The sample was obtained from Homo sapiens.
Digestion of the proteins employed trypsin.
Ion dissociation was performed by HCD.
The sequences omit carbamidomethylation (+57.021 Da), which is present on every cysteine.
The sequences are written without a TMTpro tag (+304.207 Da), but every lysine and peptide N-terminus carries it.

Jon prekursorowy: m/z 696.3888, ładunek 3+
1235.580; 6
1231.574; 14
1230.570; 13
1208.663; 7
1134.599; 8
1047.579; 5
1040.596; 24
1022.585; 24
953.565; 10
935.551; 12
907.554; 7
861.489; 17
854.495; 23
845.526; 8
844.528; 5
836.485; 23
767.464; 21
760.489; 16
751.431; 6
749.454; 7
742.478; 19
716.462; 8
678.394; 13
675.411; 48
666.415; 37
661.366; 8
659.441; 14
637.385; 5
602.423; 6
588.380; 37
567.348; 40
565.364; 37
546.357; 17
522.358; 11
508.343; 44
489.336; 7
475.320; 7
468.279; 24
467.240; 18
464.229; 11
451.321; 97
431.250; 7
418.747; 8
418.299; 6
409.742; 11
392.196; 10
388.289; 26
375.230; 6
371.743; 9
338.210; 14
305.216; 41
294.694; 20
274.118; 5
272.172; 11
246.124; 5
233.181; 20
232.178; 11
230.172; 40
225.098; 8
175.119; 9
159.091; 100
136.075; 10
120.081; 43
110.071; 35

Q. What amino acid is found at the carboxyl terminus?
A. Lysine (K).

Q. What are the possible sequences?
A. YVVTSVSWWSHK
Confidence: very high

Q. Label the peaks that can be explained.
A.
immonium H 110.071
immonium Y 136.075
immonium W 159.091
int SH 225.098
int SW-CO 246.124
int SW 274.118
y2^2 294.694
tag ion 305.216
y3^2 338.210
y4^2 431.250
y1 451.321
b1 468.279
b2 567.348
y2 588.380
b3 666.415
y3 675.411
b4-H2O 749.454
b4 767.464
b5-H2O 836.485
b5 854.495
y4 861.489
b6-H2O 935.551
b6 953.565
b7-H2O 1022.585
b7 1040.596
y5 1047.579
y6 1134.599
b8-H2O 1208.663